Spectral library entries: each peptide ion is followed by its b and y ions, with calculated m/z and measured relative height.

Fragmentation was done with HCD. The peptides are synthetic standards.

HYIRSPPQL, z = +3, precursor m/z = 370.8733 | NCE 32
132.102 <374> [y1]
285.661 <469> [b4^2]
301.130 <242> [b2]
329.177 <1000> [b5^2]
377.703 <667> [b6^2]
426.230 <84> [b7^2]

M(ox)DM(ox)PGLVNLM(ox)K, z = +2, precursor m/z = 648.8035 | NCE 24
147.113 <64> [y1]
263.070 <257> [b2]
294.148 <101> [y2]
407.232 <59> [y3]
410.105 <670> [b3]
444.255 <44> [y8^2]
507.158 <8> [b4]
517.772 <204> [y9^2]
521.275 <260> [y4]
564.179 <38> [b5]
575.286 <12> [y10^2]
620.344 <209> [y5]
677.263 <103> [b6]
733.428 <39> [y6]
776.332 <109> [b7]
790.449 <61> [y7]
887.502 <1000> [y8]
890.375 <32> [b8]
1003.459 <33> [b9]
1034.537 <91> [y9]
1149.564 <28> [y10]
1150.494 <27> [b10]

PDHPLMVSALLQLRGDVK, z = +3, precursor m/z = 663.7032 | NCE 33
147.113 <954> [y1]
213.087 <226> [b2]
246.181 <1000> [y2]
350.146 <550> [b3]
600.359 <143> [y11^2]
649.893 <152> [y12^2]
687.415 <217> [y6]
691.323 <157> [b6]
715.413 <132> [y13^2]
771.955 <134> [y14^2]
790.392 <157> [b7]
815.473 <352> [y7]
820.482 <762> [y15^2]
872.464 <768> [b16^2]
928.557 <363> [y8]
948.461 <143> [b9]
1041.641 <171> [y9]
1061.545 <226> [b10]
1112.679 <151> [y10]
1199.711 <323> [y11]
1429.820 <133> [y13]

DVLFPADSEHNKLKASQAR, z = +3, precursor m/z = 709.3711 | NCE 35
175.119 <70> [y1]
215.103 <687> [b2]
246.156 <17> [y2]
328.187 <361> [b3]
330.693 <4> [y6^2]
374.215 <12> [y3]
461.247 <71> [y4]
475.255 <17> [b4]
508.304 <19> [y9^2]
532.284 <147> [y5]
576.833 <96> [y10^2]
641.355 <18> [y11^2]
643.345 <10> [b6]
660.379 <136> [y6]
684.871 <181> [y12^2]
733.867 <30> [b13^2]
742.384 <137> [y13^2]
773.463 <127> [y7]
777.903 <158> [y14^2]
826.429 <1000> [y15^2]
899.963 <161> [y16^2]
901.558 <65> [y8]
956.505 <33> [y17^2]
974.447 <15> [b9]
1015.601 <88> [y9]
1152.660 <49> [y10]
1281.702 <5> [y11]
1368.734 <5> [y12]

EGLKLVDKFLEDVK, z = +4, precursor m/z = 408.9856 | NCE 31
147.113 <480> [y1]
246.181 <1000> [y2]
302.171 <7> [y5^2]
361.208 <204> [y3]
375.705 <12> [y6^2]
428.250 <7> [b4]
439.753 <136> [y7^2]
445.262 <31> [y11^3]
490.251 <234> [y4]
497.266 <379> [y8^2]
501.964 <28> [y13^3]
541.334 <17> [b5]
546.800 <157> [y9^2]
603.335 <359> [y5]
603.342 <359> [y10^2]
667.390 <24> [y11^2]
750.403 <433> [y6]
755.430 <11> [b7]
878.498 <35> [y7]
993.525 <44> [y8]

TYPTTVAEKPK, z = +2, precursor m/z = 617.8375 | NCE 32
147.113 <17> [y1]
244.166 <96> [y2]
265.118 <132> [b2]
362.171 <9> [b3]
372.261 <68> [y3]
386.732 <12> [y7^2]
437.256 <30> [y8^2]
463.219 <4> [b4]
485.782 <1000> [y9^2]
501.303 <44> [y4]
564.266 <3> [b5]
567.314 <44> [y10^2]
572.340 <185> [y5]
671.409 <115> [y6]
772.456 <289> [y7]
873.504 <174> [y8]
970.557 <569> [y9]

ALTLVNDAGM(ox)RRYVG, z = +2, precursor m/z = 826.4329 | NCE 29
185.128 <159> [b2]
286.176 <426> [b3]
399.260 <320> [b4]
463.237 <1000> [y8^2]
494.272 <68> [y4]
498.329 <161> [b5]
612.372 <82> [b6]
650.373 <72> [y5]
657.851 <148> [b12^2]
727.398 <192> [b7]
734.372 <94> [y13^2]
739.383 <79> [b13^2]
788.917 <98> [b14^2]
925.467 <182> [y8]

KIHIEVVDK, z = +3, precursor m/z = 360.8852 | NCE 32
147.113 <1000> [y1]
242.186 <58> [b2]
262.140 <863> [y2]
311.190 <32> [b5^2]
361.208 <401> [y3]
379.245 <243> [b3]
420.235 <163> [y7^2]
460.277 <245> [y4]
476.777 <38> [y8^2]
589.319 <160> [y5]
621.372 <53> [b5]
702.403 <113> [y6]
720.440 <52> [b6]

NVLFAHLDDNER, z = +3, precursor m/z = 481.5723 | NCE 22
175.119 <5> [y1]
214.119 <139> [b2]
267.119 <1> [y4^2]
304.162 <1> [y2]
327.203 <20> [b3]
341.687 <1> [b6^2]
381.175 <4> [y6^2]
418.204 <12> [y3]
449.704 <63> [y7^2]
474.271 <1> [b4]
485.223 <97> [y8^2]
533.231 <10> [y4]
558.757 <235> [y9^2]
615.299 <1000> [y10^2]
648.258 <25> [y5]
664.833 <35> [y11^2]
682.367 <1> [b6]
761.342 <22> [y6]
898.401 <8> [y7]
969.438 <7> [y8]

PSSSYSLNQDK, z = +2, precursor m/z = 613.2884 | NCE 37
147.113 <244> [y1]
185.092 <841> [b2]
262.140 <423> [y2]
272.124 <146> [b3]
359.156 <128> [b4]
390.198 <340> [y3]
434.214 <19> [y7^2]
504.241 <1000> [y4]
522.219 <32> [b5]
609.251 <52> [b6]
617.325 <401> [y5]
704.357 <946> [y6]
836.378 <18> [b8]
867.421 <430> [y7]
954.453 <331> [y8]
1041.485 <588> [y9]
1128.517 <808> [y10]

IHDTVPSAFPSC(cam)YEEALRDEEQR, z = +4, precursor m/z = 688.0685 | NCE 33
175.119 <70> [y1]
251.150 <90> [b2]
303.178 <175> [y2]
332.177 <9> [b6^2]
366.177 <52> [b3]
375.693 <8> [b7^2]
411.211 <16> [b8^2]
416.699 <5> [y6^2]
432.220 <33> [y3]
467.225 <83> [b4]
473.241 <5> [y7^2]
508.760 <48> [y8^2]
561.263 <90> [y4]
566.293 <325> [b5]
573.281 <65> [y9^2]
594.597 <219> [y14^3]
637.802 <59> [y10^2]
643.620 <19> [y15^3]
663.346 <7> [b6]
676.290 <29> [y5]
719.334 <119> [y11^2]
750.378 <37> [b7]
799.349 <166> [y12^2]
816.366 <7> [b21^3]
821.415 <172> [b8]
842.865 <438> [y13^2]
891.392 <1000> [y14^2]
964.926 <51> [y15^2]
968.484 <43> [b9]
1000.444 <27> [y16^2]
1016.512 <6> [y8]
1043.960 <13> [y17^2]
1092.487 <5> [y18^2]

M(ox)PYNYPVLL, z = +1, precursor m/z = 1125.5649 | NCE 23
245.095 <18> [b2]
245.186 <15> [y2]
408.159 <31> [b3]
441.307 <252> [y4]
522.202 <107> [b4]
604.370 <124> [y5]
685.265 <1000> [b5]
718.413 <77> [y6]
782.318 <33> [b6]
881.386 <199> [b7]
978.529 <21> [y8]
994.470 <394> [b8]